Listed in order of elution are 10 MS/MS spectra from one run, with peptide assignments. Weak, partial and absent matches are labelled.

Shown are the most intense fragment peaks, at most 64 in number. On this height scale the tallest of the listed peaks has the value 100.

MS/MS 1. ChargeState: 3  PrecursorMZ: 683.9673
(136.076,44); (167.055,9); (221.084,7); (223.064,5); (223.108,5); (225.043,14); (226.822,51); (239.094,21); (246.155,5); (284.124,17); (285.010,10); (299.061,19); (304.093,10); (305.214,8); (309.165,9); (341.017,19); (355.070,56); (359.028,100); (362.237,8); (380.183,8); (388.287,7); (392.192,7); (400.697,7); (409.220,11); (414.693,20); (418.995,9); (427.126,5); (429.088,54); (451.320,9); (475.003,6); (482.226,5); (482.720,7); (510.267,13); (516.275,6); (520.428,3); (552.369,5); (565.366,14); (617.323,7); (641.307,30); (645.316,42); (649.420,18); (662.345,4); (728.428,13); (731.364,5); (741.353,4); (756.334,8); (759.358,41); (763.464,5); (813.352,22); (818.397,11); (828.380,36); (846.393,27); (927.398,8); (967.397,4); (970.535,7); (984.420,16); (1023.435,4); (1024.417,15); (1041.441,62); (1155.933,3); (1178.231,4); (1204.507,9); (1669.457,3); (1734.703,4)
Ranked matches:
- [+304.2071]-GN[-17.0265]GENSYGGNGDMTYAR	more likely than not
What each peak is:
| m/z | ion |
|---|---|
| 136.076 | imm(Y) |
| 246.155 | y2 |
| 305.214 | whole tag |
| 362.237 | b1 |
| 392.192 | y3-NH3 |
| 409.220 | y3 |
| 510.267 | y4 |
| 516.275 | b3 |
| 617.323 | a4 |
| 641.307 | y5 |
| 645.316 | b4 |
| 731.364 | a5 |
| 741.353 | b5-H2O |
| 756.334 | y6 |
| 759.358 | b5 |
| 813.352 | y7 |
| 818.397 | a6 |
| 828.380 | b6-H2O |
| 846.393 | b6 |
| 927.398 | y8 |
| 967.397 | y9-NH3 |
| 984.420 | y9 |
| 1023.435 | y10-H2O |
| 1024.417 | y10-NH3 |
| 1041.441 | y10 |
| 1204.507 | y11 |

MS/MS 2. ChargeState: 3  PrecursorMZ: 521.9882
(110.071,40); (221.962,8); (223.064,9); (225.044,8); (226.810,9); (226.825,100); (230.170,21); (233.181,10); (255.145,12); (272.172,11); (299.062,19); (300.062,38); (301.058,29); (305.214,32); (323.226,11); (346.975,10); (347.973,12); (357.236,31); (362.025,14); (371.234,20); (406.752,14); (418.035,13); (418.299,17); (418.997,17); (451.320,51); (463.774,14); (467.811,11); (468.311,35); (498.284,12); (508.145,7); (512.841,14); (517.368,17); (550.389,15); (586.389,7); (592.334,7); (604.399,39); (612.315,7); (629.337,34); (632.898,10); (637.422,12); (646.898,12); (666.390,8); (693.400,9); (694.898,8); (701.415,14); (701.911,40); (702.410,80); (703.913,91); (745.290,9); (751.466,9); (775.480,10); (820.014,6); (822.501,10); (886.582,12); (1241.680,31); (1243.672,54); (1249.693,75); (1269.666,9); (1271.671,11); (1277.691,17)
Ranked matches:
- [+304.2071]-LVSHANSVK[+304.2071] via the M+1 peak	almost certain
What each peak is:
| m/z | ion |
|---|---|
| 110.071 | imm(H) |
| 305.214 | whole tag |
| 371.234 | b4^2 |
| 406.752 | b5^2 |
| 418.299 | b1 |
| 451.320 | y1 |
| 463.774 | b6^2 |
| 498.284 | b7-H2O^2 |
| 517.368 | b2 |
| 550.389 | y2 |
| 586.389 | b3-H2O |
| 604.399 | b3 |
| 637.422 | y3 |
| 751.466 | y4 |
| 822.501 | y5 |

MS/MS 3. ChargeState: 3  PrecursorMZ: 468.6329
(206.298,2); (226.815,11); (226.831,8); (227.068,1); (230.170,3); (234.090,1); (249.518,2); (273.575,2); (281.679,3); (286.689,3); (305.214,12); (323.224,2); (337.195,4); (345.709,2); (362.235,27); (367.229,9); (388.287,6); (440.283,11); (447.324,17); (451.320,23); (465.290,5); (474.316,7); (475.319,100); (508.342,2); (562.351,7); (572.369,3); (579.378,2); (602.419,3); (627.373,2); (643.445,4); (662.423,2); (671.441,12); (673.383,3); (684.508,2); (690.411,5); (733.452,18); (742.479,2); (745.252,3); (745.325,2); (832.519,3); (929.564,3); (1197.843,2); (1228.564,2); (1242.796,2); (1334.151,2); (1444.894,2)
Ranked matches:
- [+304.2071]-GIPVAT[-18.0106]QK[+304.2071]	highly likely
What each peak is:
| m/z | ion |
|---|---|
| 281.679 | y2-NH3^2 |
| 305.214 | whole tag |
| 362.235 | b1 |
| 367.229 | y4^2 |
| 447.324 | a2 |
| 451.320 | y1 |
| 465.290 | y6^2 |
| 475.319 | b2 |
| 562.351 | y2-NH3 |
| 572.369 | b3 |
| 579.378 | y2 |
| 643.445 | a4 |
| 671.441 | b4 |
| 733.452 | y4 |
| 742.479 | b5 |
| 832.519 | y5 |
| 929.564 | y6 |

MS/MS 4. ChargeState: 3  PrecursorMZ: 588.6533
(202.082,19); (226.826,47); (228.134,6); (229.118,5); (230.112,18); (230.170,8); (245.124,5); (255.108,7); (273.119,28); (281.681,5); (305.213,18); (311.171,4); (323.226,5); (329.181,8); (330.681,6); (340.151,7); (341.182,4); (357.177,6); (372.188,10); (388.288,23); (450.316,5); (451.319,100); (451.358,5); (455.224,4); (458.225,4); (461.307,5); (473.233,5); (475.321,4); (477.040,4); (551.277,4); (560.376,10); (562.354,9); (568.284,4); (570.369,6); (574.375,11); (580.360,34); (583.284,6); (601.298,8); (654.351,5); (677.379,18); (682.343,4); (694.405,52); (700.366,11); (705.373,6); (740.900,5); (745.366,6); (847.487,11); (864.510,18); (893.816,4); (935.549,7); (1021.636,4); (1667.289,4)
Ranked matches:
- NSAVTQVEAGLNEK[+304.2071]	almost certain
What each peak is:
| m/z | ion |
|---|---|
| 202.082 | b2 |
| 228.134 | internal QV |
| 229.118 | internal VE |
| 230.112 | internal TQ |
| 245.124 | a3 |
| 255.108 | b3-H2O |
| 273.119 | b3 |
| 281.681 | y2-H2O^2 |
| 305.213 | whole tag |
| 311.171 | internal VTQ-H2O |
| 329.181 | internal VTQ |
| 357.177 | internal QVE |
| 372.188 | b4 |
| 451.319 | y1 |
| 455.224 | b5-H2O |
| 458.225 | internal TQVE |
| 473.233 | b5 |
| 562.354 | y2-H2O |
| 580.360 | y2 |
| 583.284 | b6-H2O |
| 601.298 | b6 |
| 677.379 | y3-NH3 |
| 682.343 | b7-H2O |
| 694.405 | y3 |
| 700.366 | b7 |
| 847.487 | y5-NH3 |
| 864.510 | y5 |
| 935.549 | y6 |

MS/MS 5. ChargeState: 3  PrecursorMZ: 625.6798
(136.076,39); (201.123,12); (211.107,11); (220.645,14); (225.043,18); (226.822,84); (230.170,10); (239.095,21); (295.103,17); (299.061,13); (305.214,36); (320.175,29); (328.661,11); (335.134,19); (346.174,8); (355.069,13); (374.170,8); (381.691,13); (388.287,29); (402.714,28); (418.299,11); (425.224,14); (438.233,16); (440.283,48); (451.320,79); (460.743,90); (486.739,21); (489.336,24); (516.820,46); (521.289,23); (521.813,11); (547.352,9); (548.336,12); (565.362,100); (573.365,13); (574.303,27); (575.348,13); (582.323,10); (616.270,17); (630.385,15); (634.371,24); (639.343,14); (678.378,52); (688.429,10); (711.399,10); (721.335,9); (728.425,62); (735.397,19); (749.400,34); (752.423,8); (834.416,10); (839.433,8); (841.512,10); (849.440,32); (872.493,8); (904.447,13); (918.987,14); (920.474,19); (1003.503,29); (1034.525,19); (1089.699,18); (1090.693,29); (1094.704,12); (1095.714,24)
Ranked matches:
- [+304.2071]-Q[-17.0265]VYGNANLYNK[+304.2071]	more likely than not
- [+304.2071]-QVYGN[-17.0265]ANLYNK[+304.2071]	less likely
The doubt is over which residue is modified.
What each peak is for the leading candidate:
| m/z | ion |
|---|---|
| 136.076 | imm(Y) |
| 305.214 | whole tag |
| 335.134 | internal YGN |
| 451.320 | y1 |
| 547.352 | y2-H2O |
| 548.336 | y2-NH3 |
| 565.362 | y2 |
| 678.378 | b3 |
| 711.399 | y3-NH3 |
| 728.425 | y3 |
| 735.397 | b4 |
| 841.512 | y4 |
| 849.440 | b5 |
| 920.474 | b6 |
| 1034.525 | b7 |

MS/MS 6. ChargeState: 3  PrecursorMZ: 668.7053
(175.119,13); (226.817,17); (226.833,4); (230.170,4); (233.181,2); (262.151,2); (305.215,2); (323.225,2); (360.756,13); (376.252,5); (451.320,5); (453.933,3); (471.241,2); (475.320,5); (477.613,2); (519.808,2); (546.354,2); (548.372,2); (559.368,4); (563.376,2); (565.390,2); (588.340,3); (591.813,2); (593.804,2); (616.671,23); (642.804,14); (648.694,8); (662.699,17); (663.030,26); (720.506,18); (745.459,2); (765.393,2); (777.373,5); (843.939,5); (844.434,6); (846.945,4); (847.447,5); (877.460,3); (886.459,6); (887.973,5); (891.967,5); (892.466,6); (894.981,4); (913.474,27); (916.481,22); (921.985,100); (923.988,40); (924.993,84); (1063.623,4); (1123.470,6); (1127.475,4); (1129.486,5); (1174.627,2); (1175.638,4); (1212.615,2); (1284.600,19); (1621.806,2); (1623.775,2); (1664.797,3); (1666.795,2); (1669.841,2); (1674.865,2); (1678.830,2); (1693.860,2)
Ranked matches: no reliable match

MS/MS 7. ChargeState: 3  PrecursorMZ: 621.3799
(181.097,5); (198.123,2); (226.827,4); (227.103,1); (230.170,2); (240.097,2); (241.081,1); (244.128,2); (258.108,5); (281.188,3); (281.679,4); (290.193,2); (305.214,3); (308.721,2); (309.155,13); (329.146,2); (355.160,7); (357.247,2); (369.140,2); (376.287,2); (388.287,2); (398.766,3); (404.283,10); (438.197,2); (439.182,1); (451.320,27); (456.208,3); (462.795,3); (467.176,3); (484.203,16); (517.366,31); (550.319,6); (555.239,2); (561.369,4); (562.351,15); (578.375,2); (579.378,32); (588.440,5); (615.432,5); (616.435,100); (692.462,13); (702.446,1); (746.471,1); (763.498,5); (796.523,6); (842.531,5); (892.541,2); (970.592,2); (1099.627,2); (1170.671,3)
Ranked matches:
- [+304.2071]-VLVPT[+27.9949]QEAIQK[+304.2071]	highly likely
What each peak is:
| m/z | ion |
|---|---|
| 227.103 | internal PT[+27.9949] |
| 240.097 | internal T[+27.9949]Q-H2O |
| 258.108 | internal T[+27.9949]Q |
| 281.679 | y2-NH3^2 |
| 290.193 | y2^2 |
| 305.214 | whole tag |
| 329.146 | internal QEA |
| 355.160 | internal PT[+27.9949]Q |
| 376.287 | a1 |
| 404.283 | b1 |
| 451.320 | y1 |
| 484.203 | internal PT[+27.9949]QE |
| 517.366 | b2 |
| 555.239 | internal PT[+27.9949]QEA |
| 561.369 | y2-H2O |
| 562.351 | y2-NH3 |
| 579.378 | y2 |
| 588.440 | a3 |
| 616.435 | b3 |
| 692.462 | y3 |
| 746.471 | y4-NH3 |
| 763.498 | y4 |
| 842.531 | b5 |
| 892.541 | y5 |
| 970.592 | b6 |
| 1099.627 | b7 |
| 1170.671 | b8 |

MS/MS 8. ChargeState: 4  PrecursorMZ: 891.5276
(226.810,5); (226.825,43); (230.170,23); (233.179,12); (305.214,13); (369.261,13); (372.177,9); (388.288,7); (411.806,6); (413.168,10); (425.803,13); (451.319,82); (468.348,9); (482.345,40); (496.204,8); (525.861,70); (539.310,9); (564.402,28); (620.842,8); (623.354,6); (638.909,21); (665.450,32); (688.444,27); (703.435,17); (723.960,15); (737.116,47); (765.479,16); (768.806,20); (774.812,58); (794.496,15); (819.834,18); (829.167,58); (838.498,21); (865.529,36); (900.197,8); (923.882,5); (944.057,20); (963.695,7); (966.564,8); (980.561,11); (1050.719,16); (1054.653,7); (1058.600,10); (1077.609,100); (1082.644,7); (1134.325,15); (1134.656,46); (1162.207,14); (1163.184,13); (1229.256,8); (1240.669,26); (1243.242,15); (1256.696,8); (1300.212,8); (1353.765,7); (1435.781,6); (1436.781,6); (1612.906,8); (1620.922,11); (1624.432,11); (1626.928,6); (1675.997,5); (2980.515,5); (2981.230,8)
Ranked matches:
- [+304.2071]-K[+304.2071]LLSPEVANDK[+304.2071]TLYPDAETIK[+304.2071] via the M+1 peak	almost certain
What each peak is:
| m/z | ion |
|---|---|
| 305.214 | whole tag |
| 369.261 | b1^2 |
| 413.168 | internal PDAE |
| 425.803 | b2^2 |
| 451.319 | y1 |
| 482.345 | b3^2 |
| 525.861 | b4^2 |
| 539.310 | y7^2 |
| 564.402 | y2 |
| 620.842 | y8^2 |
| 638.909 | b6^2 |
| 665.450 | y3 |
| 688.444 | b7^2 |
| 703.435 | b11^3 |
| 723.960 | b8^2 |
| 737.116 | b12^3 |
| 774.812 | b13^3 |
| 794.496 | y4 |
| 829.167 | b14^3 |
| 838.498 | b10^2 |
| 865.529 | y5 |
| 944.057 | y11^2 |
| 963.695 | b3 |
| 966.564 | b18^3 |
| 980.561 | y6 |
| 1050.719 | b4 |
| 1054.653 | b11^2 |
| 1058.600 | y13^2 |
| 1077.609 | y7 |
| 1134.656 | y15-H2O^2 |
| 1240.669 | y8 |
| 1243.242 | b14^2 |
| 1256.696 | y17^2 |
| 1300.212 | y18^2 |
| 1353.765 | y9 |
| 1436.781 | y10-H2O |
| 1675.997 | b10 |

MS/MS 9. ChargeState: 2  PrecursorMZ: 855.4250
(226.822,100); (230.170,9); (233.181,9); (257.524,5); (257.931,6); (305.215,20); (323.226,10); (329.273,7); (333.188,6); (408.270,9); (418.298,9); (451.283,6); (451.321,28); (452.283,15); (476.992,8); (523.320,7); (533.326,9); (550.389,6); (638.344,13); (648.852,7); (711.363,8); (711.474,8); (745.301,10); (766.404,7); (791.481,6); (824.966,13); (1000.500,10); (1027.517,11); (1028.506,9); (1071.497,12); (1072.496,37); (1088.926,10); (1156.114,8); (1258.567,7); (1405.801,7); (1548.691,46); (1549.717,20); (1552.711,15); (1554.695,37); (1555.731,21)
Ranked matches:
- [+304.2071]-FADFNAGWYASR via the M+1 peak	more likely than not
What each peak is:
| m/z | ion |
|---|---|
| 305.215 | whole tag |
| 333.188 | y3 |
| 452.283 | b1 |
| 523.320 | b2 |
| 638.344 | b3 |
| 1027.517 | b7 |
| 1071.497 | y9 |
| 1072.496 | y9 iso1 |

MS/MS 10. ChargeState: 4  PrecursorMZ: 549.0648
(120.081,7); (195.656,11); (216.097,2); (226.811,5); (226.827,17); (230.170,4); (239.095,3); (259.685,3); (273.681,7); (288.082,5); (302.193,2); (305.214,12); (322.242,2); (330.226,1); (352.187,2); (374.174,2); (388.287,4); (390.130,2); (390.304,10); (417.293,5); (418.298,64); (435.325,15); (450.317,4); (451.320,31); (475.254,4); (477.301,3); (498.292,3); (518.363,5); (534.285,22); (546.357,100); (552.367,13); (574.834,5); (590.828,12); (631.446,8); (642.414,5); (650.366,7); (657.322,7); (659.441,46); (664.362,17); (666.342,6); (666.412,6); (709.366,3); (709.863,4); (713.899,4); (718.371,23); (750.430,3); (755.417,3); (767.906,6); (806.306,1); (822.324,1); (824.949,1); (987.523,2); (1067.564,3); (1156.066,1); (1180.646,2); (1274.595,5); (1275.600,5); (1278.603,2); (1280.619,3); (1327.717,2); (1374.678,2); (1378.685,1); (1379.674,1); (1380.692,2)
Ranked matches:
- [+304.2071]-IQLVGDDLFVTNTK[+304.2071] + a sodium ion in place of a proton (+21.982 Da) (site open)	highly likely
What each peak is:
| m/z | ion |
|---|---|
| 120.081 | imm(F) |
| 216.097 | internal TN |
| 305.214 | whole tag |
| 390.304 | a1 |
| 418.298 | b1 |
| 451.320 | y1 |
| 475.254 | internal DLFV |
| 498.292 | y6-H2O^2 |
| 518.363 | a2 |
| 546.357 | b2 |
| 552.367 | y2 |
| 631.446 | a3 |
| 642.414 | b3-NH3 |
| 659.441 | b3 |
| 666.412 | y3 |
| 709.366 | y10-H2O^2 |
| 709.863 | y10-NH3^2 |
| 718.371 | y10^2 |
| 750.430 | y4-NH3 |
| 767.906 | y11^2 |
| 1067.564 | b7 |
| 1180.646 | b8 |
| 1327.717 | b9 |

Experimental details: Digestion of the proteins employed trypsin. Note that the instrument was Orbitrap Fusion Lumos.